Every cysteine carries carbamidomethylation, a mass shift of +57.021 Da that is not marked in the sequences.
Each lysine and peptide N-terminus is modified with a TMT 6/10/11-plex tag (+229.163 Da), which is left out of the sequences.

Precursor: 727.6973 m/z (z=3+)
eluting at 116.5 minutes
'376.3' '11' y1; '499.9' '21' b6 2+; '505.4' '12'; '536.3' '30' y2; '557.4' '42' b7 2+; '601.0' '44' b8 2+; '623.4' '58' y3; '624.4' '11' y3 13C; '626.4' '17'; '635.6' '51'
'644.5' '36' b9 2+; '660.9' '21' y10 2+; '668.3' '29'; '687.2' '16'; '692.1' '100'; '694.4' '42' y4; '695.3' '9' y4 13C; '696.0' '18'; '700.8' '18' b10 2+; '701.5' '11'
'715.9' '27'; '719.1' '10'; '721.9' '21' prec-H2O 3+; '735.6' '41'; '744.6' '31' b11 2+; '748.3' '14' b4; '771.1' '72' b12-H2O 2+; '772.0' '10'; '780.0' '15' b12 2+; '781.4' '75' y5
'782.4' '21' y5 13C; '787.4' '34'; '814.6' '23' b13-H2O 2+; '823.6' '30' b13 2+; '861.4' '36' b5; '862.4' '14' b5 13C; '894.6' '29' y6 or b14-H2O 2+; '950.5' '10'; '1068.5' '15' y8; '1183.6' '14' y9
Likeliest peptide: TCAWIHDSSLSASCK [very strong]
Elemental formula: C87[13C]8H151N23[15N]2O29S2; Intensity explained: 66%; Cleavages seen: 11 of 14; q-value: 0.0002; Neutral mass: 2180.070 Da; Residues whose order the peaks leave open: T1-W4

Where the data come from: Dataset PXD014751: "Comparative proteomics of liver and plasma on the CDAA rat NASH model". Taxon: Rattus norvegicus. Experimental condition: strain: Han Wistar (RjHan:WI); time: 12 weeks on diet; diet: CDAA and CSAA animals mixed in one TMT plex. Digested with trypsin. Mass spectrometer: Orbitrap Fusion Lumos. Fragmentation method: CID. Low-resolution MS/MS; allow 0.5 m/z on fragment masses.